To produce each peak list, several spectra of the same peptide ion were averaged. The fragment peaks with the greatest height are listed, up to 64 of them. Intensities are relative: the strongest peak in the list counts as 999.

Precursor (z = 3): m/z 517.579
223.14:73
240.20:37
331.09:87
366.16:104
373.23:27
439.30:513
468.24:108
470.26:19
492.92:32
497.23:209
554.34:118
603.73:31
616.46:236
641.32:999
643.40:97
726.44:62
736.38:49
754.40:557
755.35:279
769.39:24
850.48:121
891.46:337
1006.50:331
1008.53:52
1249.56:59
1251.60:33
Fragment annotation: 439.30 = y3 +YTR | 554.34 = y4 +D | 641.32 = y5 +S | 754.40 = y6 +I | 891.46 = y7 +H | 1006.50 = y8 +D | 1249.56 = y10 +GW | 736.38 = y6-H2O | 616.46 = y10-H2O++ | 769.39 = a7 | 755.35 = y6 M+1
Proposed peptide: TTVGWDHISDYTR (secure)
Modified residues: none | Formula: C68H99N19O23 | Monoisotopic mass: 1549.7161 Da | Backbone bonds with an ion: 7 of 12 | Source protein: Uncharacterized protein YddB (yddB, P31827) | Taxon: Escherichia coli

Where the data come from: Source organism: Escherichia coli. Fragmentation was done with HCD. Low-resolution MS/MS; allow 0.5 m/z on fragment masses.